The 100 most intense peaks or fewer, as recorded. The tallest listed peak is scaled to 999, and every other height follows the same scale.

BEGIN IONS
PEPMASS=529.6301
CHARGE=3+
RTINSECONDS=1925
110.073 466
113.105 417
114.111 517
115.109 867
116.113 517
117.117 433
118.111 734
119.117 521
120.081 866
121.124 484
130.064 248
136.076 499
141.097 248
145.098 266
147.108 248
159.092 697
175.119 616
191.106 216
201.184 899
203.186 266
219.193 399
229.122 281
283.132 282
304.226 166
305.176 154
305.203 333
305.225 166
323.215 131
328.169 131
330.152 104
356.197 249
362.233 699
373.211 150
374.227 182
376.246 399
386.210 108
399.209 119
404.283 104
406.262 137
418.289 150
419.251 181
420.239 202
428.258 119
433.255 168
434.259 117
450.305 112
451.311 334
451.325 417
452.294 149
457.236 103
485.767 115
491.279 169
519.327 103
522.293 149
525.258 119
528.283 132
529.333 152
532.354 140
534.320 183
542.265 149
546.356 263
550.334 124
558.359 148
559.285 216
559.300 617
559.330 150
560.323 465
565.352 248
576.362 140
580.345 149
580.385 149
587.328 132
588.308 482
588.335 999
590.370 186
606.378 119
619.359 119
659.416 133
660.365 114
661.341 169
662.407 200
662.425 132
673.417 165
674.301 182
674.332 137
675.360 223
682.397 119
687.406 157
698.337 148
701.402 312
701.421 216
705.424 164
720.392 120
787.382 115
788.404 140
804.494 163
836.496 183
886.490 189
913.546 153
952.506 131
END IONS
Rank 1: [iTRAQ8plex]-GPEIVIDWPTR
ID confidence: 0.95
PTMs: an iTRAQ 8-plex tag on the N-terminus | Calculated monoisotopic mass: 1585.8771 Da | Bond coverage: 6 of 10 | Measured neutral mass: 1585.868 Da | Order not shown by the fragments: P2-E3, V5-I6, W8-T10
Fragment matches: y(1) +R = 175.119 | y(4) +WPT = 559.300 | y(5) +D = 674.332 | y(7) +VI = 886.490 | b(1) +[iTRAQ8plex]-G = 362.233 | b(3) +PE = 588.335 | b(4) +I = 701.421 | y(3)-NH3 = 356.197 | y(4)-NH3 = 542.265 | y(8)-H2O²⁺ = 491.279 | Imm-W = 159.092 | reporter = 113.105 | reporter = 114.111 | reporter = 115.109 | reporter = 116.113 | reporter = 117.117 | reporter = 118.111 | reporter = 119.117

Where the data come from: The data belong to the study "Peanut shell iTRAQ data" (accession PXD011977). Source organism: Arachis hypogaea. Conditions of this sample: run type: fraction series; material: shell; extract: high-pH reversed-phase peptide fraction; itraq channels: mixed treatment conditions. The sample was digested using trypsin. Acquisition was done on TripleTOF 5600.